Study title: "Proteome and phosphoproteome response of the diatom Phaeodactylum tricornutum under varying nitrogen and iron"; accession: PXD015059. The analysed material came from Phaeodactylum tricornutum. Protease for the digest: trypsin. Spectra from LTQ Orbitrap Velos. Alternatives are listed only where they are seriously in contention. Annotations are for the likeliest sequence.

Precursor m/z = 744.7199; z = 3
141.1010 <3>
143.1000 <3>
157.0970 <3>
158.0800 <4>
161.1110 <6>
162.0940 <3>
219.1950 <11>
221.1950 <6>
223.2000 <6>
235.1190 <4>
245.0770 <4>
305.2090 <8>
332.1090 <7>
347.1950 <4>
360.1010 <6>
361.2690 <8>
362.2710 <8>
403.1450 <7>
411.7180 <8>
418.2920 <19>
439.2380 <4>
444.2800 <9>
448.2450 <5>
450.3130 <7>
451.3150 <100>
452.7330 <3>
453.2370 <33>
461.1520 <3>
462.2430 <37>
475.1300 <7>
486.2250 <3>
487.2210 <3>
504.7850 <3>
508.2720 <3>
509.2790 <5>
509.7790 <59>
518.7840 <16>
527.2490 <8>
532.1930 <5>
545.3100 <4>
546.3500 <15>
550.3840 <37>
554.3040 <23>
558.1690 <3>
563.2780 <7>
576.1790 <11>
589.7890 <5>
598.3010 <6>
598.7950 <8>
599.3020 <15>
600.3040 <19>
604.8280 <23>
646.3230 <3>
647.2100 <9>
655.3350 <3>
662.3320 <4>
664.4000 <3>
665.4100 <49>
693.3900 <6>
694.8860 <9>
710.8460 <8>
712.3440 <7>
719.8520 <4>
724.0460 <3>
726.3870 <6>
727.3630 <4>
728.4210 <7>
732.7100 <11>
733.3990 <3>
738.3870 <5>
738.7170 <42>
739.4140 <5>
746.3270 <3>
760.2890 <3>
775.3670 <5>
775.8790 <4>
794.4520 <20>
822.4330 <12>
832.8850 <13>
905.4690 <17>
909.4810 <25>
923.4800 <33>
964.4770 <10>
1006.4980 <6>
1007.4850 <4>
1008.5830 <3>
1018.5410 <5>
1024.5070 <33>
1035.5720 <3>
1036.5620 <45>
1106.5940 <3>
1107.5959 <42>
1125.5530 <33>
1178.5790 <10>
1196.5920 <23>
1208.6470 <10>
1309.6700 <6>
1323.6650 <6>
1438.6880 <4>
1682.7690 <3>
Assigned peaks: {"451.32": "y1 +K[+304.2054]", "550.38": "y2 +V", "665.41": "y3 +D", "794.45": "y4 +E", "909.48": "y5 +D", "1024.51": "y6 +D", "1125.55": "y7 +T", "563.28": "y7++", "1196.59": "y8 +A", "598.80": "y8++", "1309.67": "y9 +L", "655.34": "y9++", "418.29": "b1 +[+304.2054]-L", "546.35": "b2 +Q", "693.39": "b3 +M[+15.9949]", "822.43": "b4 +E", "923.48": "b5 +T", "1036.56": "b6 +L", "1107.60": "b7 +A", "1208.65": "b8 +T", "1323.67": "b9 +D", "1438.69": "b10 +D", "1682.77": "b12 +ED", "1006.50": "y6-H2O", "1007.49": "y6-NH3", "1178.58": "y8-H2O", "589.79": "y8-H2O++", "646.32": "y9-H2O++", "905.47": "b5-H2O", "1018.54": "b6-H2O", "738.72": "precursor-H2O+++", "245.08": "internal-DE", "332.11": "internal-TDD", "360.10": "internal-DDE", "403.15": "internal-ATDD", "461.15": "internal-TDDE", "475.13": "internal-DDED", "305.21": "cleaved tag"}
Assignment: [+304.2054]-LQM[+15.9949]ETLATDDEDVK[+304.2054], 0.99
Modifications: an iTRAQ 8-plex tag on the N-terminus, oxidation on M3 and an iTRAQ 8-plex tag on K14 | Calculated monoisotopic mass: 2231.1453 Da | Mass error: -3.3 ppm | Matched intensity: 57% | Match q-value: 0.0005 | From protein: Ribosomal protein L9 domain-containing protein (PHATRDRAFT_36420, B7G1A9) | Observed mass: 2231.138 Da | Stretches of unproven order: none